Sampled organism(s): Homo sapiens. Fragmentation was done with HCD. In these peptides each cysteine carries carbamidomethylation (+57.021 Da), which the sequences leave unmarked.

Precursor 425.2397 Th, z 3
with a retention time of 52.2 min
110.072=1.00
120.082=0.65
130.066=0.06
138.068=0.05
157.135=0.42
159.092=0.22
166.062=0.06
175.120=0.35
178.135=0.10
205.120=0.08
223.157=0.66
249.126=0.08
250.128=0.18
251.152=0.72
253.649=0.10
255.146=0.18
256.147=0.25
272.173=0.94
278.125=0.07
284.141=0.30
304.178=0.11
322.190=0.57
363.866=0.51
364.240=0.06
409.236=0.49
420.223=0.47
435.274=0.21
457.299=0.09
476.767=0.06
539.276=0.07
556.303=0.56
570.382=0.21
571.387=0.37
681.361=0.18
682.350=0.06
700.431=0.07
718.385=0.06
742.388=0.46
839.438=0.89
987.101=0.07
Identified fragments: y1 = 175.12, y2 = 272.17, y3 = 409.24, y3++ = 205.12, y4 = 556.30, y5 = 742.39, y6 = 839.44, y6++ = 420.22, y7++ = 476.77, y8+++ = 363.87, b3 = 322.19, b4 = 435.27, y2-NH3 = 255.15, y4-NH3 = 539.28, b3-H2O = 304.18, a2 = 157.14, int LH-CO = 223.16, int LH = 251.15, int PW-CO = 256.15, int PW = 284.14, int LHL = 364.24, imm. H = 110.07, imm. F = 120.08, imm. W = 159.09
Potential peptides:
#1 ALHLPWFHPR - very high, 99%
Molecular formula: C63H88N18O11 | Calculated monoisotopic mass: 1272.6880 Da | Share of listed intensity explained: 85% | Bonds covered: 8 of 9 | From protein: CUB domain-containing protein 1 (CDCP1, Q9H5V8) | Position in protein: 195-204 | Order taken from the database: A1-L2